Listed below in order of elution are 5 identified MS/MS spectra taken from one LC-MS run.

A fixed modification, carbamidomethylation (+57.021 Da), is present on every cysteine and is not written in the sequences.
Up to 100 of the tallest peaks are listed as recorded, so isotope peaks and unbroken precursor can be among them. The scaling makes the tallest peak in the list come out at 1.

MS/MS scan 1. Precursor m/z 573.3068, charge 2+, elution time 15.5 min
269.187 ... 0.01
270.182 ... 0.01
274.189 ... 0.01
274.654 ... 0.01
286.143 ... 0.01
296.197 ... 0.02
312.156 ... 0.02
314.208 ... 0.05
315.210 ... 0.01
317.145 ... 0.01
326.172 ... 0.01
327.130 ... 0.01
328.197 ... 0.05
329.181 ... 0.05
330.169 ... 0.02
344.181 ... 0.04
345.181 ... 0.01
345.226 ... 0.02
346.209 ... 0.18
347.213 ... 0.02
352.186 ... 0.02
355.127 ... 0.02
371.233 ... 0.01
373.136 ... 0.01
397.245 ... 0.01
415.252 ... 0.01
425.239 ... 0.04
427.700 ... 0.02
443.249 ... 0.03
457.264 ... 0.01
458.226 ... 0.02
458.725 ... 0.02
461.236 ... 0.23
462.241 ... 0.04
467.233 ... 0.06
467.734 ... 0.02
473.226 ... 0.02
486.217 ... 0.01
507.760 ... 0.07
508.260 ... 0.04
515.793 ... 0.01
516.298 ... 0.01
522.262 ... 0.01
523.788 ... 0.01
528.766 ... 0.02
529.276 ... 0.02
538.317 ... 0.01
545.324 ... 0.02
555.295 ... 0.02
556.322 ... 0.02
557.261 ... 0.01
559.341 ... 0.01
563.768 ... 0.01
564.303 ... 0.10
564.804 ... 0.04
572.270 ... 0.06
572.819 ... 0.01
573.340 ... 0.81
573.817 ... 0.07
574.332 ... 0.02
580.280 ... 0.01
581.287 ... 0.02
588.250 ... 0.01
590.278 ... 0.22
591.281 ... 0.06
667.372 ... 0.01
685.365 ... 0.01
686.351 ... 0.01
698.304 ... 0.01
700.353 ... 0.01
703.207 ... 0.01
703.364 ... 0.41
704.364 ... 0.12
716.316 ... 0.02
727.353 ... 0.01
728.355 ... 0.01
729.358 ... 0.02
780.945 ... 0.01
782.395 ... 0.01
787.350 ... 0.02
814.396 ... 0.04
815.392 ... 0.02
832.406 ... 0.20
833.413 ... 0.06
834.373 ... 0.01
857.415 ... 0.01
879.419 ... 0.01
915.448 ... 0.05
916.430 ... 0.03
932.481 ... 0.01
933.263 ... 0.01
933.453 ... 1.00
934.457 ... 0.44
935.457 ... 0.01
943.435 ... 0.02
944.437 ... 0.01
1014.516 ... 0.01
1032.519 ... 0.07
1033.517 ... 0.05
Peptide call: LVTELEN[+0.9840]QAK
Est. probability: 99%
Calculated mass: 1144.5976 Da | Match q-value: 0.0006 | Precursor neutral mass: 1144.599 Da
Labelled peaks:
296.197: b3-H2O
314.208: b3
315.210: b3+i
326.172: int TEL-H2O
328.197: y3-H2O
329.181: y3-NH3
344.181: int TEL
345.181: int TEL+i
346.209: y3
347.213: y3+i
352.186: y6^2
355.127: int EN[+0.9840]Q-H2O
373.136: int EN[+0.9840]Q
425.239: b4-H2O
443.249: b4
458.226: y8-H2O^2
458.725: y8-H2O^2+i
461.236: y4
462.241: y4+i
467.233: y8^2
467.734: y8^2+i
473.226: int TELE
486.217: int LEN[+0.9840]Q
507.760: y9-H2O^2
508.260: y9-H2O^2+i
564.303: prec-H2O^2
564.804: prec-H2O^2+i
590.278: y5
591.281: y5+i
667.372: b6-H2O
703.364: y6
704.364: y6+i
782.395: b7-H2O
814.396: y7-H2O
815.392: y7-H2O+i
832.406: y7
833.413: y7+i
915.448: y8-H2O
916.430: y8-NH3
933.453: y8
934.457: y8+i
935.457: y8+2i
1014.516: y9-H2O
1032.519: y9
1033.517: y9+i

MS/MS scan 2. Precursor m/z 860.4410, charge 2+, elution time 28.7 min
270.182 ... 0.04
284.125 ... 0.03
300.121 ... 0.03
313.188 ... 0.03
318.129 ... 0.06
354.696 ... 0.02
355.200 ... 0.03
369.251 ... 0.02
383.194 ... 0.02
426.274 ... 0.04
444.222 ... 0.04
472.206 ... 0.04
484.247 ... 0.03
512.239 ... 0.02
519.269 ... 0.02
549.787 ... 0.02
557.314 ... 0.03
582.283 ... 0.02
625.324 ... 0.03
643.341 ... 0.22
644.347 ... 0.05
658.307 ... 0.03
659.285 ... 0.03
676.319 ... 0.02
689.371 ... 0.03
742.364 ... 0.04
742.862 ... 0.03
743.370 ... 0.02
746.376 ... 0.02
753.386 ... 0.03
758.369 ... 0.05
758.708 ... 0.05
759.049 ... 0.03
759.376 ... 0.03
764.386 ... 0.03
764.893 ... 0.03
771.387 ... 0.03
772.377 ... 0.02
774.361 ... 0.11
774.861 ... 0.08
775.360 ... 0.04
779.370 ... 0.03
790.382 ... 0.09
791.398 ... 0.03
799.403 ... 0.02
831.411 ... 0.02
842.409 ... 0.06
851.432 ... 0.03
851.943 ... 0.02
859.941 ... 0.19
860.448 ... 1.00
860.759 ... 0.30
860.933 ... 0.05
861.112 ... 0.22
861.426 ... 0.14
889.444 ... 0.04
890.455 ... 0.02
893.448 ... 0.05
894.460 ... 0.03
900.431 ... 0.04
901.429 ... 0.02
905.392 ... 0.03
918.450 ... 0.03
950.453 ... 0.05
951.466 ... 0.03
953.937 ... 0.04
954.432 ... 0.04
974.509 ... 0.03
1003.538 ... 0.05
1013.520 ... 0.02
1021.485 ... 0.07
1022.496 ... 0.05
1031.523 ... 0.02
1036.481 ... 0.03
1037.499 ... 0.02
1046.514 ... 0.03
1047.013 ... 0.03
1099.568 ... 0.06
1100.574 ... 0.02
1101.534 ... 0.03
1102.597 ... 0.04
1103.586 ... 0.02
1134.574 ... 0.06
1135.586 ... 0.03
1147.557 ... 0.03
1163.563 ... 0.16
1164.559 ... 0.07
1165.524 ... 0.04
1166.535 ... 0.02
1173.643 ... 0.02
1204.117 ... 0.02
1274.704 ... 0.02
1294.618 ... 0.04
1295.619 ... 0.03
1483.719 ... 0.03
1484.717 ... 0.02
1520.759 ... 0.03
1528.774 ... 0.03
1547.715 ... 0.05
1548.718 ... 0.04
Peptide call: TPSGELLACTGIALCR isolated at M+1
Est. probability: 85%
Alternatives: anything else 15%
Calculated mass: 1717.8491 Da | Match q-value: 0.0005 | Precursor neutral mass: 1718.867 Da (M+1 peak)
Labelled peaks:
318.129: y2-NH3
472.206: b5
519.269: y4
689.371: y6
851.432: prec-NH3^2
950.453: y8
1021.485: y9
1022.496: y9+i
1134.574: y10
1135.586: y10+i
1520.759: y14

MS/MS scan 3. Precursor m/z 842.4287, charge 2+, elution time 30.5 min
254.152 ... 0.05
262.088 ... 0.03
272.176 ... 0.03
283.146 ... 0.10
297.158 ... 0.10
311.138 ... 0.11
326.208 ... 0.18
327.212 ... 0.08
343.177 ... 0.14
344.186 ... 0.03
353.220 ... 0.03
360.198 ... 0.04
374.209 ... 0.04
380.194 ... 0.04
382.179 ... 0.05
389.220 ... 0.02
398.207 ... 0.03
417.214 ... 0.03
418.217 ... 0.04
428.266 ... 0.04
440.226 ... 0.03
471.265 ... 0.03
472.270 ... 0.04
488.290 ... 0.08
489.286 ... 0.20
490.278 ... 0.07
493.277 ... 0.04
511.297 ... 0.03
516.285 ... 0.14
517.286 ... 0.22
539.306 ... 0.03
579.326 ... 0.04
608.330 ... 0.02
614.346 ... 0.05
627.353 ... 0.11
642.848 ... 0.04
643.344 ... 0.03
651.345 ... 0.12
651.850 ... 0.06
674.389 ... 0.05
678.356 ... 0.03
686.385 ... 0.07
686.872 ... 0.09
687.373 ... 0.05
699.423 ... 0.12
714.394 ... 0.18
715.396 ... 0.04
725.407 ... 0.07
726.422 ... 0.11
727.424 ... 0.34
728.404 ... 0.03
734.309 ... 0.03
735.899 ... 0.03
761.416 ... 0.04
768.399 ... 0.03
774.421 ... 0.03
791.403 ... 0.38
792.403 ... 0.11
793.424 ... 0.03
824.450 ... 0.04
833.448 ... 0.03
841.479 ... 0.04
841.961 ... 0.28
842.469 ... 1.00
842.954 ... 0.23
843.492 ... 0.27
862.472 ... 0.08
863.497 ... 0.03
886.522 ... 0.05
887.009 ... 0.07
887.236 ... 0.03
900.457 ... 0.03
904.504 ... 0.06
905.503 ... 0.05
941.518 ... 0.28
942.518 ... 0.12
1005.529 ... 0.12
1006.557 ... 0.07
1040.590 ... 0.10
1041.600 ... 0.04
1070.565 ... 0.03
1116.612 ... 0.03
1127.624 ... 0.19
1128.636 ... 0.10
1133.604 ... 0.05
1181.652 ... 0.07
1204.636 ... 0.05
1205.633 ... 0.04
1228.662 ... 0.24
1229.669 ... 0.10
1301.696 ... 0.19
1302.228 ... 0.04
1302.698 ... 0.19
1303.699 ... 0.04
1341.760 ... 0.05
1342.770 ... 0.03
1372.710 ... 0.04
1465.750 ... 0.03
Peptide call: FYAPAQTIPDYLAGR isolated at M+1
Est. probability: 99%
Calculated mass: 1681.8464 Da | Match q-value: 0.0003 | Precursor neutral mass: 1682.843 Da (M+1 peak)
Labelled peaks:
283.146: a2
297.158: int PAQ
311.138: b2
382.179: b3
398.207: int PAQT
579.326: y5
642.848: y12-NH3^2
643.344: y12-NH3^2+i
651.345: y12^2
651.850: y12^2+i
678.356: y13-NH3^2
686.872: y13^2
687.373: y13^2+i
768.399: y14^2
791.403: y7
792.403: y7+i
904.504: y8
905.503: y8+i
1005.529: y9
1133.604: y10
1204.636: y11
1205.633: y11+i
1301.696: y12
1302.698: y12+i
1303.699: y12+2i
1372.710: y13

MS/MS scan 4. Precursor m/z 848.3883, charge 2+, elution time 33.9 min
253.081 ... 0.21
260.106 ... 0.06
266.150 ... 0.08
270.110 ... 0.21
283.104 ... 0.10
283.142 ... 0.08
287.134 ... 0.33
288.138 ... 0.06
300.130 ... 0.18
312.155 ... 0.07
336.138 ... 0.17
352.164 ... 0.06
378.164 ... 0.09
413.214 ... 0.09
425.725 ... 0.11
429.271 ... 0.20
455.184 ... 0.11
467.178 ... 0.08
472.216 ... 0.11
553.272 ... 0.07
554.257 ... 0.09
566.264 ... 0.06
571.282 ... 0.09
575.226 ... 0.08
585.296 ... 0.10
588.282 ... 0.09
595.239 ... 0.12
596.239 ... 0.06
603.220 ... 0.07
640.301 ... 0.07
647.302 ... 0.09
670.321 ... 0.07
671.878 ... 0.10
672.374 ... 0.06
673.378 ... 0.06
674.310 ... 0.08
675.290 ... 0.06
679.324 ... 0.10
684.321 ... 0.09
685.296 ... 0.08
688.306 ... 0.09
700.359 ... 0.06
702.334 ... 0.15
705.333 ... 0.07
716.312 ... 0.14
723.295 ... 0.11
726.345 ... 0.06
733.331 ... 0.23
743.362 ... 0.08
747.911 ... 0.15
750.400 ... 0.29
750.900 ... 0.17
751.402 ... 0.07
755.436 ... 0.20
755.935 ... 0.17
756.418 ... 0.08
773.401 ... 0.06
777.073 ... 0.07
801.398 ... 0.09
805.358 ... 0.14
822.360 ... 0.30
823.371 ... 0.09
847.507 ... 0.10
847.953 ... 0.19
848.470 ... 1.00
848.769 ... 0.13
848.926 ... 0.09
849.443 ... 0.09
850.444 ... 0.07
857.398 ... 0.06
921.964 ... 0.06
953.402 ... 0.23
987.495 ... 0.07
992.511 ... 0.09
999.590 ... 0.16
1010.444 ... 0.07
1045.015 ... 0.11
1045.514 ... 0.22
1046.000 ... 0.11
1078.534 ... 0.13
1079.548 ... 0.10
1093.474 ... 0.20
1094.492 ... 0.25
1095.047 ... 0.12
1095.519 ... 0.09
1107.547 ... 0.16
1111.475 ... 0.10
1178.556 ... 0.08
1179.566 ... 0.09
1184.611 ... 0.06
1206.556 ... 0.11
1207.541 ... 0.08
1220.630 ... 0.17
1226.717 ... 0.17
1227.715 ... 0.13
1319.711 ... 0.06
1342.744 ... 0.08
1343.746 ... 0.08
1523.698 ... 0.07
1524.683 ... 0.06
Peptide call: FGMMQQVMGTIGQNPG
Est. probability: 99%
Calculated mass: 1694.7579 Da | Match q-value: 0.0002 | Precursor neutral mass: 1694.762 Da
Labelled peaks:
270.110: y3-NH3
287.134: y3
288.138: int VMG
300.130: int GQN
336.138: b3
413.214: int IGQN
455.184: y5-NH3
467.178: b4
472.216: y5
585.296: y6
595.239: b5
596.239: b5+i
723.295: b6
726.345: y8-NH3
743.362: y8
822.360: b7
823.371: b7+i
857.398: y9-NH3
953.402: b8
1010.444: b9
1093.474: b10-H2O
1111.475: b10
1206.556: b11-H2O
1207.541: b11-NH3
1523.698: b14

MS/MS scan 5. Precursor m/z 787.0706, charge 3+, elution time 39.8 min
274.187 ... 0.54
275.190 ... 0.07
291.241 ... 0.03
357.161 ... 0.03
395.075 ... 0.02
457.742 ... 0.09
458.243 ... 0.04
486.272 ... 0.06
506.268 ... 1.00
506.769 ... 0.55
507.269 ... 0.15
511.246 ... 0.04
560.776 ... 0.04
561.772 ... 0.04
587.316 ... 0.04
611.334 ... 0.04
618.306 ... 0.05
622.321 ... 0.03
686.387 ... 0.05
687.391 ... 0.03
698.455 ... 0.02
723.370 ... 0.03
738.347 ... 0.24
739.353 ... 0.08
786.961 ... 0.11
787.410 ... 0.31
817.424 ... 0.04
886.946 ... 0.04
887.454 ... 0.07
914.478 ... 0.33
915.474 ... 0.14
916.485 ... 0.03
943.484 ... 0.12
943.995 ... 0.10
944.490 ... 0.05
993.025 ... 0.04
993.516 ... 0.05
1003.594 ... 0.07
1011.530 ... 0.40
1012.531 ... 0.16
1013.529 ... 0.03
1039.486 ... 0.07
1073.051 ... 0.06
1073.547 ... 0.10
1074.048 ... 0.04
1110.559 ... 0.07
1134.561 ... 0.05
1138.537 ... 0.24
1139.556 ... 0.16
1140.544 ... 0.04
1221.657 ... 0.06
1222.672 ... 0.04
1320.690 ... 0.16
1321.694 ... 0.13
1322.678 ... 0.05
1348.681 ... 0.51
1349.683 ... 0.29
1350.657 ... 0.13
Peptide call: LTCVIDDISVPLPPMVTPDVR + a sodium ion in place of a proton (+21.982 Da) (site open)
Est. probability: 90%
Precursor neutral mass: 2358.190 Da
Labelled peaks:
274.187: y2
275.190: y2+i
357.161: b3-H2O
457.742: y8^2
458.243: y8^2+i
486.272: y4
506.268: y9^2
506.769: y9^2+i
507.269: y9^2+2i
587.316: b5
611.334: y11^2
686.387: y6
687.391: y6+i
817.424: y7
886.946: y16^2
887.454: y16^2+i
914.478: y8
915.474: y8+i
916.485: y8+2i
943.484: y17^2
993.025: y18^2
1011.530: y9
1012.531: y9+i
1013.529: y9+2i
1039.486: b9
1073.051: y19^2
1073.547: y19^2+i
1074.048: y19^2+2i
1138.537: b10
1221.657: y11
1320.690: a12
1321.694: a12+i
1348.681: b12
1349.683: b12+i

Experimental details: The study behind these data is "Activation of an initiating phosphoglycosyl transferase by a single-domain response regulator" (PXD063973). Organism(s): Myxococcus xanthus DK 1622. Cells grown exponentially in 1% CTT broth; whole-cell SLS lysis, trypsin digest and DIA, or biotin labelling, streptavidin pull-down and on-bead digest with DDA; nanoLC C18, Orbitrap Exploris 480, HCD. Proteolysis: trypsin. Instrument = Orbitrap Exploris 480; fragmentation = HCD.